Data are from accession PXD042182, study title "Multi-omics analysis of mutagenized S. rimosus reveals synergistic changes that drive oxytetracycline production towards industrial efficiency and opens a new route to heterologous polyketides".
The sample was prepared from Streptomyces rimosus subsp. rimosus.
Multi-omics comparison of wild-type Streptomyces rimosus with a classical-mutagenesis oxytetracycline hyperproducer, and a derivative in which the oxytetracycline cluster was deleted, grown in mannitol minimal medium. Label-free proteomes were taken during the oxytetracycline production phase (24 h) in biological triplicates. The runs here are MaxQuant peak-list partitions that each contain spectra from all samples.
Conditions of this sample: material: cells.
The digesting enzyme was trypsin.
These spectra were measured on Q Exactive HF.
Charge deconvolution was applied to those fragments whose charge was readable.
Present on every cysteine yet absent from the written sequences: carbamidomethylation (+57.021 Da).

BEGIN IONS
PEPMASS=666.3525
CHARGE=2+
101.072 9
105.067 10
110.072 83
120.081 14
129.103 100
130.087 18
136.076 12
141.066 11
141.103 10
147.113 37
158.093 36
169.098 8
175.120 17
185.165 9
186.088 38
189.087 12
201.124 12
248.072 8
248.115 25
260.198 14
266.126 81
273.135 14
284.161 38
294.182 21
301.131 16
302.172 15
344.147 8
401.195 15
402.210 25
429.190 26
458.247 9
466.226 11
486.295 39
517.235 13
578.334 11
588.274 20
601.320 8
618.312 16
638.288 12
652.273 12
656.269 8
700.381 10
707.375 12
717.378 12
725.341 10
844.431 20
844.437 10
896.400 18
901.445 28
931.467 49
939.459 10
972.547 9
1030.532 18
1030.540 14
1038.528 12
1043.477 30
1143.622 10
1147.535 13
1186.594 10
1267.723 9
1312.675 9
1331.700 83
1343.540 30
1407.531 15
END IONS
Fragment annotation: 147.113 -> y1, 294.182 -> y2, 578.334 -> y6, 707.375 -> y7, 844.431 -> y8, 931.467 -> y9, 1030.532 -> y10, 1143.622 -> y11, 189.087 -> b2, 302.172 -> b3, 939.459 -> b10, 1038.528 -> b11, 129.103 -> y1-H2O, 130.087 -> y1-NH3, 284.161 -> b3-H2O, 1331.700 -> prec, 186.088 -> internal GAG, 110.072 -> Imm-H, 120.081 -> Imm-F
Proposed sequence: TSLVSHEGAGVFK, 0.99
PTMs: none
Formula: C59H94N16O19
Calculated monoisotopic mass: 1330.6881 Da
Matched intensity: 45%
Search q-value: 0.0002
Protein's organism: Streptomyces rimosus
Observed mass: 1330.690 Da
Order not fixed by the main ion series: T1-S2, G8-G10